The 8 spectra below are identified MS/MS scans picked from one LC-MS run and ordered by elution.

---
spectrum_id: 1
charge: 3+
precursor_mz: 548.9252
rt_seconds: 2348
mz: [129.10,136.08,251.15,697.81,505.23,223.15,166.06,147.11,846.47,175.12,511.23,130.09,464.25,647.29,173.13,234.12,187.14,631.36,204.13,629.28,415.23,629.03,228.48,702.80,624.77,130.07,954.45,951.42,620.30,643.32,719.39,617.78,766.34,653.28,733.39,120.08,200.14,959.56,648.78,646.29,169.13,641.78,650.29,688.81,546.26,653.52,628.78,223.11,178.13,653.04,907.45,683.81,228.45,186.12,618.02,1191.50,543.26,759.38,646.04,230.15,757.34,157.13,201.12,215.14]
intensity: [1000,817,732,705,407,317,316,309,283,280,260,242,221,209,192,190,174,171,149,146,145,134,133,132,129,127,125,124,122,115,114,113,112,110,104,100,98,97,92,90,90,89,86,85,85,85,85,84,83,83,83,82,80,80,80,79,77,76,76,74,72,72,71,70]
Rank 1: IHTGEKPFACPECGR
Conf.: highly likely, 90%
Calculated mass: 1643.7548 Da
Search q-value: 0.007
Identified fragments: 175.12 [y1], 647.29 [y12^2+], 697.81 [y13^2+], 766.34 [y14^2+], 511.23 [y14^3+], 251.15 [b2], 688.81 [y13-18^2+], 757.34 [y14-18^2+], 223.15 [a2], 120.08 [imm. F]

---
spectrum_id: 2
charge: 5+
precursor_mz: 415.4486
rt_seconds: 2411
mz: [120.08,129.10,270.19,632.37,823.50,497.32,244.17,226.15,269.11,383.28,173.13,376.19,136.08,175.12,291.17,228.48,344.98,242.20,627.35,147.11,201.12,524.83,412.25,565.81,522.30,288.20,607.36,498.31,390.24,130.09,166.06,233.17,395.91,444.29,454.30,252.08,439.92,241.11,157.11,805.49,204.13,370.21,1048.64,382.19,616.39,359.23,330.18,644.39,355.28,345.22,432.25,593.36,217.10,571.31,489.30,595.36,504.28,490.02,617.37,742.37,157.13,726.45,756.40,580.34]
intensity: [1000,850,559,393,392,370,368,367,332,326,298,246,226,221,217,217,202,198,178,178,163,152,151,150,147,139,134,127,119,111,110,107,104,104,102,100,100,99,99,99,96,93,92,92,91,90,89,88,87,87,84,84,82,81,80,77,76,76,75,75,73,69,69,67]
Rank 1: RILNFLMHPKPSGKPLPK
Conf.: almost certain, 99%
Calculated mass: 2072.2081 Da
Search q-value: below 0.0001
Identified fragments: 147.11 [y1], 244.17 [y2], 454.30 [y4], 726.45 [y7], 823.50 [y8], 412.25 [y8^2+], 1048.64 [y10], 524.83 [y10^2+], 593.36 [y11^2+], 395.91 [y11^3+], 270.19 [b2], 383.28 [b3], 497.32 [b4], 644.39 [b5], 129.10 [y1-18], 130.09 [y1-17], 226.15 [y2-18], 805.49 [y8-18], 504.28 [b8-18^2+], 242.20 [a2], 355.28 [a3], 616.39 [a5], 241.11 [int. MH-28], 269.11 [int. MH], 370.21 [int. KPSG], 382.19 [int. LMH], 580.34 [int. PSGKPL], 595.36 [int. PKPSGK], 120.08 [imm. F]

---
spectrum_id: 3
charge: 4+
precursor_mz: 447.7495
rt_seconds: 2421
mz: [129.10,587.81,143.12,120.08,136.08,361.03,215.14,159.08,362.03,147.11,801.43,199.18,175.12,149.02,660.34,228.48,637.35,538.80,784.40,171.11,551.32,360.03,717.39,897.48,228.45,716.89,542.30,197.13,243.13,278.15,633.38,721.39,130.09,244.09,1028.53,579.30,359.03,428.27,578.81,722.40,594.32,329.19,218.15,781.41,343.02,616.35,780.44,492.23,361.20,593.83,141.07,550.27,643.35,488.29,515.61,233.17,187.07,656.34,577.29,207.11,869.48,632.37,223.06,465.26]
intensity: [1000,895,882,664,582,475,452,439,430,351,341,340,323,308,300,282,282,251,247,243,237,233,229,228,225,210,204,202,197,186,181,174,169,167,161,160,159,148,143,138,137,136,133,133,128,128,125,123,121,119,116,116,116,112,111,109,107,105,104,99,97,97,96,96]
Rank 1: ILELDQFKGQQGQKR
Conf.: almost certain, 99%
Calculated mass: 1786.9690 Da
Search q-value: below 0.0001
Identified fragments: 175.12 [y1], 488.29 [y4], 616.35 [y5], 801.43 [y7], 465.26 [y8^2+], 538.80 [y9^2+], 660.34 [y11^2+], 716.89 [y12^2+], 781.41 [y13^2+], 594.32 [y10-17^2+], 199.18 [a2], 120.08 [imm. F], 717.39 [y12^2+ 13C]

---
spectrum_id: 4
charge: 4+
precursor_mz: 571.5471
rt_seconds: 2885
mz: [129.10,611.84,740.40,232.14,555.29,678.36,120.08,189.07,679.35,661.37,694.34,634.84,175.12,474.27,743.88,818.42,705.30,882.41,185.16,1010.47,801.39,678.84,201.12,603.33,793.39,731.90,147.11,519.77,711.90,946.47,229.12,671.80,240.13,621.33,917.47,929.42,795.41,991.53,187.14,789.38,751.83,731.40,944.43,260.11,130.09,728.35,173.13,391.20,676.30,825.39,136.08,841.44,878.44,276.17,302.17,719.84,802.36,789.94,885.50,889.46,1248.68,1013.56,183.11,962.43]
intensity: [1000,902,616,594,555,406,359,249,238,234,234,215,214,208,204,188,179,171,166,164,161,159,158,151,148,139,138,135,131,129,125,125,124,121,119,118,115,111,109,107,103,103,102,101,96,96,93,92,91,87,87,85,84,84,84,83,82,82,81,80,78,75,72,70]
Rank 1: FKDPNCVGTVLASRPHTLDGR
Conf.: almost certain, 99%
Calculated mass: 2282.1590 Da
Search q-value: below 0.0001
Identified fragments: 175.12 [y1], 232.14 [y2], 795.41 [y7], 519.77 [y9^2+], 555.29 [y10^2+], 611.84 [y11^2+], 661.37 [y12^2+], 711.90 [y13^2+], 740.40 [y14^2+], 789.94 [y15^2+], 841.44 [y16^2+], 276.17 [b2], 391.20 [b3], 705.30 [b6], 603.33 [y11-17^2+], 731.40 [y14-18^2+], 889.46 [y17-18^2+], 944.43 [b9-18], 173.13 [int. TV-28], 183.11 [int. TV-18], 201.12 [int. TV], 229.12 [int. LD], 120.08 [imm. F], 731.90 [y14-18^2+ 13C]
Probable co-eluting peptide: MGAGM(ox)GFGLER, charge 2, m/z 571.26; its peaks: 189.07 [b2], 260.11 [b3], 474.27 [y4], 621.33 [y5], 678.36 [y6], 825.39 [y7], 882.41 [y8], 1010.47 [y10]

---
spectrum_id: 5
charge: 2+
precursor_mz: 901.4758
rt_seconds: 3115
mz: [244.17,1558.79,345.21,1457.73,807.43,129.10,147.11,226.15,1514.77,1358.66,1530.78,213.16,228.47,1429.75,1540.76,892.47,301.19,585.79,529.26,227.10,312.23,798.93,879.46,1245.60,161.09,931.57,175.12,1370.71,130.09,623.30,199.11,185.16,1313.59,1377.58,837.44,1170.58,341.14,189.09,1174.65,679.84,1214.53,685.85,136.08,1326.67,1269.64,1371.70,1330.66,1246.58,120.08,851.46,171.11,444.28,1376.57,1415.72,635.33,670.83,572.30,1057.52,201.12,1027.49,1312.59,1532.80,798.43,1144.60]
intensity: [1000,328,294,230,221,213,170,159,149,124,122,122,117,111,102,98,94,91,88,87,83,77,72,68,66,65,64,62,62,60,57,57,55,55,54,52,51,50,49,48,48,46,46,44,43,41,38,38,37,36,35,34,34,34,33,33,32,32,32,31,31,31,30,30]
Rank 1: TSPENVQDRFALVTPK
Conf.: almost certain, 99%
Calculated mass: 1800.9370 Da
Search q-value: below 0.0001
Identified fragments: 147.11 [y1], 244.17 [y2], 345.21 [y3], 444.28 [y4], 931.57 [y8], 1174.65 [y10], 807.43 [y14^2+], 189.09 [b2], 1027.49 [b9], 1245.60 [b11], 623.30 [b11^2+], 1358.66 [b12], 679.84 [b12^2+], 1457.73 [b13], 1558.79 [b14], 129.10 [y1-18], 130.09 [y1-17], 226.15 [y2-18], 798.43 [y14-18^2+], 798.93 [y14-17^2+], 670.83 [b12-18^2+], 1540.76 [b14-18], 161.09 [a2], 1429.75 [a13], 1530.78 [a14], 892.47 [prec-18^2+], 171.11 [int. TP-28], 185.16 [int. LV-28], 199.11 [int. TP], 201.12 [int. VT], 213.16 [int. LV], 227.10 [int. PE], 341.14 [int. PEN], 120.08 [imm. F]

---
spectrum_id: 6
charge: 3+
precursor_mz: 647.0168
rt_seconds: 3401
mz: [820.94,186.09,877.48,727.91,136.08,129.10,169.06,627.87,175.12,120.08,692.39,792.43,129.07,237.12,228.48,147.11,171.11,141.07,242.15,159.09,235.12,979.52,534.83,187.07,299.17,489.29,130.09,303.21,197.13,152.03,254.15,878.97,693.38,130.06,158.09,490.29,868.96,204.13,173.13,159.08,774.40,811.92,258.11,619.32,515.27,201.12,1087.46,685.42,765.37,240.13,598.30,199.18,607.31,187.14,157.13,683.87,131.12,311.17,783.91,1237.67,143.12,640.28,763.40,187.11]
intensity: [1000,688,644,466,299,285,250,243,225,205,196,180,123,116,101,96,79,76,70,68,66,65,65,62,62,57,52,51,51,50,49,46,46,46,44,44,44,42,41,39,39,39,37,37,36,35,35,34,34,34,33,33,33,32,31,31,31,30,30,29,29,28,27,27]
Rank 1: GQLGEAEGENLRLQGLVR
Conf.: almost certain, 99%
Calculated mass: 1938.0283 Da
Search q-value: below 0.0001
Identified fragments: 175.12 [y1], 534.83 [y9^2+], 627.87 [y11^2+], 692.39 [y12^2+], 727.91 [y13^2+], 792.43 [y14^2+], 820.94 [y15^2+], 877.48 [y16^2+], 186.09 [b2], 299.17 [b3], 783.91 [y14-17^2+], 868.96 [y16-17^2+], 169.06 [b2-17], 158.09 [a2], 143.12 [int. LG-28], 159.08 [int. GE-28], 171.11 [int. LG], 187.07 [int. GE], 242.15 [int. QL]

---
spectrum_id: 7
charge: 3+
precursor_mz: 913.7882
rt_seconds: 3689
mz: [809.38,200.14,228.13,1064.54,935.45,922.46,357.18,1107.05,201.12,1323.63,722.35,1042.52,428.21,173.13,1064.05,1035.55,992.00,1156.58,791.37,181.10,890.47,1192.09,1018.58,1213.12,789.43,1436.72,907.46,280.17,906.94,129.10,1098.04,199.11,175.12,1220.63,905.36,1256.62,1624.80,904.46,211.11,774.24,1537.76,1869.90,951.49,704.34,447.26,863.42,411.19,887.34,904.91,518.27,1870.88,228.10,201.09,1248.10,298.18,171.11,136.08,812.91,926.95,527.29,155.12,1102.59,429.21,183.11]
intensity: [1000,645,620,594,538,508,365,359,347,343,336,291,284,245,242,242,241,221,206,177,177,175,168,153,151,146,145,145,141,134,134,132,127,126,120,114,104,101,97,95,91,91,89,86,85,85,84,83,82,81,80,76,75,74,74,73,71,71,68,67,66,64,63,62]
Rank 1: NLEAVETLGSTSTICSDKTGTLTQNR
Conf.: almost certain, 99%
Calculated mass: 2738.3393 Da
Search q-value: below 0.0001
Identified fragments: 175.12 [y1], 518.27 [y4], 789.43 [y7], 890.47 [y8], 1018.58 [y9], 1220.63 [y11], 1323.63 [y12], 1436.72 [y13], 1537.76 [y14], 1624.80 [y15], 812.91 [y15^2+], 863.42 [y16^2+], 906.94 [y17^2+], 1869.90 [y18], 935.45 [y18^2+], 992.00 [y19^2+], 1042.52 [y20^2+], 1107.05 [y21^2+], 1156.58 [y22^2+], 1192.09 [y23^2+], 1256.62 [y24^2+], 228.13 [b2], 357.18 [b3], 428.21 [b4], 527.29 [b5], 926.95 [y18-17^2+], 1098.04 [y21-18^2+], 1248.10 [y24-17^2+], 211.11 [b2-17], 411.19 [b4-17], 200.14 [a2], 171.11 [int. AV], 201.09 [int. EA]

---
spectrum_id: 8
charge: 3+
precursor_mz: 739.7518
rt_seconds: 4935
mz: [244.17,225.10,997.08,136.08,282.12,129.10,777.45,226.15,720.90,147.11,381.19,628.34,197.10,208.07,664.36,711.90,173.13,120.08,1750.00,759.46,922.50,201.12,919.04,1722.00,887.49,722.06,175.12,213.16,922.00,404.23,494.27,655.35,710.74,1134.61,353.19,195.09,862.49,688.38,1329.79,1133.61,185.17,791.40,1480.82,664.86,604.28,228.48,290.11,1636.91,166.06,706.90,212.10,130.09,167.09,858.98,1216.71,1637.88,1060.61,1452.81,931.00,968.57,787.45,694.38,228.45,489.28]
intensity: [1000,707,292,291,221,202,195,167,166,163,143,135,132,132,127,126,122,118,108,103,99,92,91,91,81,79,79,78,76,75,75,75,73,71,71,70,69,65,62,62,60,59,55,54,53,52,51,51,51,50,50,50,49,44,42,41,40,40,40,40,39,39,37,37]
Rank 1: SHGVLGLYRGLSSLLYGSIPK
Conf.: almost certain, 99%
Calculated mass: 2216.2317 Da
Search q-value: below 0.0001
Identified fragments: 147.11 [y1], 244.17 [y2], 664.36 [y6], 777.45 [y7], 489.28 [y9^2+], 862.49 [y16^2+], 919.04 [y17^2+], 968.57 [y18^2+], 997.08 [y19^2+], 710.74 [y20^3+], 225.10 [b2], 282.12 [b3], 381.19 [b4], 494.27 [b5], 720.90 [b14^2+], 858.98 [b16^2+], 887.49 [b17^2+], 931.00 [b18^2+], 129.10 [y1-18], 130.09 [y1-17], 226.15 [y2-18], 1216.71 [y12-18], 655.35 [b13-18^2+], 711.90 [b14-18^2+], 922.00 [b18-18^2+], 922.50 [b18-17^2+], 197.10 [a2], 353.19 [a4], 167.09 [int. HG-28], 173.13 [int. LS-28], 185.17 [int. VL-28], 195.09 [int. HG], 201.12 [int. LS], 213.16 [int. VL], 136.08 [imm. Y]

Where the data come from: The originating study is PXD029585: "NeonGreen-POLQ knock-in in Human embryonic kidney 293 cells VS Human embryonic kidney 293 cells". The sample was prepared from Homo sapiens. Recorded for this sample: strain: HEK-293T; material: nuclear extract; extract: mNeonGreen-Trap immunoprecipitation. Enzyme used for proteolysis: trypsin. Acquisition: HCD on Orbitrap Exploris 480.